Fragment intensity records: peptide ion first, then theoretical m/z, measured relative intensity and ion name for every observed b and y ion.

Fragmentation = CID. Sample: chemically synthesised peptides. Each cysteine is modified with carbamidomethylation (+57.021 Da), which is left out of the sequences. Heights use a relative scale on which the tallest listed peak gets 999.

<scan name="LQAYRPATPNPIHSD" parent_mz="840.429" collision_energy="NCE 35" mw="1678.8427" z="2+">
<peak_mz>242.150 313.187 358.136 390.188 451.248 471.220 476.230 476.250 568.273 602.807 605.322 632.352 661.864 682.315 684.339 719.857 729.404 730.394 773.910 779.368 800.441 880.416 901.489 951.453 998.542 1048.506 1112.585 1204.607 1209.637 1322.722 1367.670 1438.707</peak_mz>
<i>13 10 161 7 11 13 23 23 160 51 43 153 99 155 39 107 28 651 999 184 99 21 210 2 73 143 317 37 13 587 41 38</i>
<annotation>"b2" "b3" "y3" "y7²⁺" "b8²⁺" "y4" "y9²⁺" "b4" "y5" "y11²⁺" "b11²⁺" "b5" "b12²⁺" "y6" "y12²⁺" "y13²⁺" "b6" "b13²⁺" "b14²⁺" "y7" "b7" "y8" "b8" "y9" "b9" "y10" "b10" "y11" "b11" "b12" "y12" "y13"</annotation>
</scan>

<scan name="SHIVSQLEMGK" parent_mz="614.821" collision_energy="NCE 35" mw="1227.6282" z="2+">
<peak_mz>204.134 225.098 289.154 335.175 338.182 353.184 383.216 396.700 437.251 446.234 464.217 513.258 524.283 571.305 577.301 652.341 705.360 765.425 792.392 891.460 894.468 1004.544 1025.508 1082.530 1141.603</peak_mz>
<i>24 503 2 98 582 4 7 8 189 32 75 17 47 115 62 29 69 77 489 999 140 874 70 39 3</i>
<annotation>"y2" "b2" "y5²⁺" "y3" "b3" "y6²⁺" "b7²⁺" "y7²⁺" "b4" "y8²⁺" "y4" "b9²⁺" "b5" "y10²⁺" "y5" "b6" "y6" "b7" "y7" "y8" "b8" "y9" "b9" "b10" "y10"</annotation>
</scan>

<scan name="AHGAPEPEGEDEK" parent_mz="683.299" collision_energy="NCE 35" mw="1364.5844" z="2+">
<peak_mz>209.103 266.125 276.155 337.162 391.182 434.215 488.212 545.725 550.741 563.257 577.246 610.247 647.781 660.310 706.289 789.353 803.342 846.374 932.384 975.417 1029.437 1090.444 1100.474 1157.496 1219.486</peak_mz>
<i>134 188 71 279 29 3 9 36 21 100 52 25 277 9 19 29 248 11 29 40 999 160 58 540 30</i>
<annotation>"b2" "b3" "y2" "b4" "y3" "b5" "b10²⁺" "b11²⁺" "y10²⁺" "b6" "y5" "b12²⁺" "y12²⁺" "b7" "y6" "b8" "y7" "b9" "y8" "b10" "y9" "b11" "y10" "y11" "b12"</annotation>
</scan>

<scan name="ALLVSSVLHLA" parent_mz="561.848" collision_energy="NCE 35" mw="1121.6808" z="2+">
<peak_mz>185.128 203.139 298.213 340.198 397.281 413.245 453.282 460.782 469.787 484.313 517.324 526.329 552.350 571.345 639.382 670.413 726.414 783.497 825.483 920.556 938.567 1033.641 1051.651</peak_mz>
<i>138 75 374 227 381 15 410 191 313 211 599 89 269 49 276 186 999 207 491 480 379 18 1</i>
<annotation>"b2" "y2" "b3" "y3" "b4" "y8²⁺" "y4" "b9²⁺" "y9²⁺" "b5" "b10²⁺" "y10²⁺" "y5" "b6" "y6" "b7" "y7" "b8" "y8" "b9" "y9" "b10" "y10"</annotation>
</scan>

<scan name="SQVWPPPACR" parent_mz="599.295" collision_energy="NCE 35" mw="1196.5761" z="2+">
<peak_mz>175.119 216.098 300.650 315.166 335.150 349.176 406.187 442.216 491.750 501.246 503.239 555.779 695.351 697.345 792.404 863.441 883.424 982.493 1023.472</peak_mz>
<i>8 80 6 178 8 50 16 66 55 534 30 50 14 999 8 7 182 55 17</i>
<annotation>"y1" "b2" "y5²⁺" "b3" "y2" "y6²⁺" "y3" "y7²⁺" "y8²⁺" "b4" "y4" "y9²⁺" "b6" "y6" "b7" "b8" "y7" "y8" "b9"</annotation>
</scan>

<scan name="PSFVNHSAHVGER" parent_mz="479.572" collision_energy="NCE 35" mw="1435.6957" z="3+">
<peak_mz>175.119 181.095 185.092 299.159 304.162 332.160 334.677 341.669 361.183 378.193 385.185 431.229 446.723 460.251 489.233 503.744 538.767 545.272 553.279 567.278 597.310 626.813 631.799 668.347 670.329 682.331 755.379 769.363 840.400 892.438 977.459 1006.481</peak_mz>
<i>36 5 95 83 16 44 27 47 148 83 64 74 58 294 109 165 62 47 268 25 110 999 57 91 932 36 80 5 32 19 2 5</i>
<annotation>"y1" "y3²⁺" "b2" "y5²⁺" "y2" "b3" "y6²⁺" "b6²⁺" "y3" "y7²⁺" "b7²⁺" "b4" "y8²⁺" "y4" "b9²⁺" "y9²⁺" "b10²⁺" "b5" "y10²⁺" "b11²⁺" "y5" "y11²⁺" "b12²⁺" "y6" "y12²⁺" "b6" "y7" "b7" "b8" "y8" "b9" "y9"</annotation>
</scan>

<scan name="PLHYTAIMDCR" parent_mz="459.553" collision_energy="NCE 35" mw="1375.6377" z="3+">
<peak_mz>168.078 175.119 211.144 225.592 256.137 291.112 306.661 335.150 342.179 347.654 383.173 398.721 433.697 450.177 464.241 511.266 515.228 521.755 581.217 601.770 612.314 640.300 683.351 694.301 765.338 796.435 866.386 927.476 1029.449 1042.503</peak_mz>
<i>1 11 48 12 10 282 140 306 227 290 23 384 20 727 3 27 22 181 999 4 48 9 559 163 68 255 1 7 1 1</i>
<annotation>"y2²⁺" "y1" "b2" "y3²⁺" "b4²⁺" "y4²⁺" "b5²⁺" "y2" "b6²⁺" "y5²⁺" "y6²⁺" "b7²⁺" "y7²⁺" "y3" "b8²⁺" "b4" "y8²⁺" "b9²⁺" "y4" "b10²⁺" "b5" "y10²⁺" "b6" "y5" "y6" "b7" "y7" "b8" "y8" "b9"</annotation>
</scan>